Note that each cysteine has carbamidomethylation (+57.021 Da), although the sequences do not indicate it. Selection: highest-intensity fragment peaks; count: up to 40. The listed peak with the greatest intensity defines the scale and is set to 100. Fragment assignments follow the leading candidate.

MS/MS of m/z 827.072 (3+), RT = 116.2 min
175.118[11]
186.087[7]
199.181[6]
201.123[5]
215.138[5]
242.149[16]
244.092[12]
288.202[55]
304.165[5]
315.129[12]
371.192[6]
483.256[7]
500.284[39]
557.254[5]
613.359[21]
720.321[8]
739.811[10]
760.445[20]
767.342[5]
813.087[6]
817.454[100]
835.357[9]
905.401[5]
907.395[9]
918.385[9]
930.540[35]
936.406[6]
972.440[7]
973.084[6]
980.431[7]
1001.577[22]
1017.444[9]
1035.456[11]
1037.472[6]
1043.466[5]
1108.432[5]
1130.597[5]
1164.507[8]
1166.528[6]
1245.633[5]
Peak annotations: y1 +R (175.12); y2 +L (288.20); y4 +PD (500.28); y5 +L (613.36); y6 +F (760.45); y7 +G (817.45); y8 +L (930.54); y9 +A (1001.58); b2 +LQ (242.15); b3 +E (371.19); b5 +EG (557.25); b6 +Y (720.32); b7 +D (835.36); b8 +T (936.41); b9 +V (1035.46); b10 +E (1164.51); y4-NH3 (483.26); b8-H2O (918.39); b9-H2O (1017.44); internal AN (186.09); internal TV (201.12); internal NE (244.09); internal EAN (315.13)
Candidate peptides:
* LQEEGYDTVEANEALGFLPDLR 0.99
Molecular formula: C109H167N27O39
Backbone bonds with an ion: 16 of 21
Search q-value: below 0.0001

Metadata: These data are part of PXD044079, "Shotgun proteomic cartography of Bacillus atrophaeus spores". Sample from Bacillus atrophaeus ATCC 9372. The sample: strain: ATCC 9372; material: spores; extract: SDS-PAGE single band, trypsin digest. The proteins underwent trypsin digestion. Run on Q Exactive HF.